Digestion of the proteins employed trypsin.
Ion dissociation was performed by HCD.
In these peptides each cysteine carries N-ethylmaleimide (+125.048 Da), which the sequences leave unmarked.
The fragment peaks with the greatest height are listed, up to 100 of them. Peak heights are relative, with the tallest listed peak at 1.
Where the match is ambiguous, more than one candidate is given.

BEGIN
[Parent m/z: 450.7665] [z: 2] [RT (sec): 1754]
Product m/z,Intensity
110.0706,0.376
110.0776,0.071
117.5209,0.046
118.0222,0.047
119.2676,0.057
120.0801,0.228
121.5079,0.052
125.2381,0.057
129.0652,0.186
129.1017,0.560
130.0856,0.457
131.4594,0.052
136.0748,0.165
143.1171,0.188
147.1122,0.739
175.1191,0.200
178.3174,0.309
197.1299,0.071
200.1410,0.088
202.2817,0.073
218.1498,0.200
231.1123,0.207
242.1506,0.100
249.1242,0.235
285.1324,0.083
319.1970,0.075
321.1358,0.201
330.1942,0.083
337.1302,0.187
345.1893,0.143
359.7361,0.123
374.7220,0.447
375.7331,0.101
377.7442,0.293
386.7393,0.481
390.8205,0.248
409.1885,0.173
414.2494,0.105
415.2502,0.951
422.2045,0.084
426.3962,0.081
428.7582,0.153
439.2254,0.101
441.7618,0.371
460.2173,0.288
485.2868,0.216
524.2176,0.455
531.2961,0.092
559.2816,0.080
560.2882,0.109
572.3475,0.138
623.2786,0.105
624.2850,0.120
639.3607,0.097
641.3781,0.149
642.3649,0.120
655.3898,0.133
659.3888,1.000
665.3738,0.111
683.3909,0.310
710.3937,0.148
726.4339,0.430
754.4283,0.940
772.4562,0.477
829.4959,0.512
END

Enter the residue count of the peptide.
The peptide is 9 residues long.

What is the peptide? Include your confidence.
AGLSRPTAK
Confidence in the match: 0.99
Close rivals: -

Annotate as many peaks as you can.
b(2): 129.0652
y(1)-H2O: 129.1017
y(1)-NH3: 130.0856
y(1): 147.1122
y(2)-H2O: 200.1410
y(2): 218.1498
b(3): 242.1506
y(3): 319.1970
y(6)++: 330.1942
y(7)++: 386.7393
int GLSR: 414.2494
y(8)++: 415.2502
precursor-H2O++: 441.7618
b(5): 485.2868
y(5): 572.3475
y(6)-H2O: 641.3781
y(6)-NH3: 642.3649
a(7): 655.3898
y(6): 659.3888
b(7)-H2O: 665.3738
b(7): 683.3909
b(8): 754.4283
y(7): 772.4562
y(8): 829.4959

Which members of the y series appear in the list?
y1, y2, y3, y5, y6, y7 and y8.

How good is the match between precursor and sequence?
A theoretical m/z of 450.7667 puts the error at -0.5 ppm.

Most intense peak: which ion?
The peak at m/z 659.3888 is the ion y(6), which here means the last 6 residues (SRPTAK), charge 1+.

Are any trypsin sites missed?
No missed cleavages.